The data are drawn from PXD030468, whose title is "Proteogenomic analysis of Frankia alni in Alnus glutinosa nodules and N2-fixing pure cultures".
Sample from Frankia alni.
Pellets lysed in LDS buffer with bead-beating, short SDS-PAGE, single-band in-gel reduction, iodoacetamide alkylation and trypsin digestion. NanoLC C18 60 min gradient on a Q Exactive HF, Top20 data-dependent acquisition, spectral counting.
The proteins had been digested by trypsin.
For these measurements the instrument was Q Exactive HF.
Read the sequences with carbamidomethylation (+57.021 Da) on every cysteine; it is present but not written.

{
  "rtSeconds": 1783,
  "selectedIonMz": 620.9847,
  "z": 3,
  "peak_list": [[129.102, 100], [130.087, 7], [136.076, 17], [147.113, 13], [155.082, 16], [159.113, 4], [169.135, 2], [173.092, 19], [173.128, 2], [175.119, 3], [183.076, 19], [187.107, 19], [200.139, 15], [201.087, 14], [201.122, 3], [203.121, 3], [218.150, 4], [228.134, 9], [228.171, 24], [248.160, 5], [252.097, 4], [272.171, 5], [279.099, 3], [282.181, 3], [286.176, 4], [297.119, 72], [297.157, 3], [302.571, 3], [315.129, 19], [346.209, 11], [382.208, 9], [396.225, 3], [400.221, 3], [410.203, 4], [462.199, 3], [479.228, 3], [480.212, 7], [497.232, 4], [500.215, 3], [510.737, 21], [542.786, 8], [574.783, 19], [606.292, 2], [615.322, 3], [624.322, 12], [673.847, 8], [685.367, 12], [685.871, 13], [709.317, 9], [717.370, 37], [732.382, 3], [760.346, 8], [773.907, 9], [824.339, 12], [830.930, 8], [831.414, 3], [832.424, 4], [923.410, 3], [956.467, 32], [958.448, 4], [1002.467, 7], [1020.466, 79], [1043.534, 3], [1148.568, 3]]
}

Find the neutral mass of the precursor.
The value is 1859.932 Da, the product of (m/z − 1.00728) and 3.

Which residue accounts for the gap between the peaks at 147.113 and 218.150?
The residue matching the gap of 71.037 is alanine (A), residue mass 71.037.

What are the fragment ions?
129.10 (y_1-H2O); 1020.47 (y_10); 297.12 (b_3-H2O); 717.37 (y_14++); 956.47 (y_10-CH4SO); 228.17 (int(VK)); 510.74 (y_10++); 183.08 (b_2-H2O); 574.78 (y_11++); 315.13 (b_3); 187.11 (int(SV)); 173.09 (a_2); 200.14 (y_2-H2O); 201.09 (b_2); 147.11 (y_1); 685.87 (y_14-CH4SO++ iso1); 624.32 (y_12++); 685.37 (y_14-CH4SO++); 824.34 (y_8); 346.21 (y_4); 773.91 (y_15++); 709.32 (y_7); 228.13 (int(NL)); 830.93 (y_16++); 760.35 (y_8-CH4SO); 673.85 (y_13++); 542.79 (y_11-CH4SO++); 1002.47 (y_10-H2O); 130.09 (y_1-NH3); 410.20 (b_4-H2O); 159.11 (int(SV-CO)); 286.18 (int(SVV)); 497.23 (b_5-H2O); 218.15 (y_2); 201.12 (y_2-NH3); 1148.57 (y_11); 923.41 (y_9)

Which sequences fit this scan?
EANLSVVKPVDTM(ox)DGAAK
Reliability: 99%

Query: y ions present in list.
y1, y2, y4, y7, y8, y9, y10, y11, y12, y13, y14, y15 and y16.

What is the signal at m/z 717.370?
m/z 717.370 is identified as y_14++, representing the last 14 residues (SVVKPVDTMDGAAK), charge 2+.

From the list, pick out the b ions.
b2 and b3.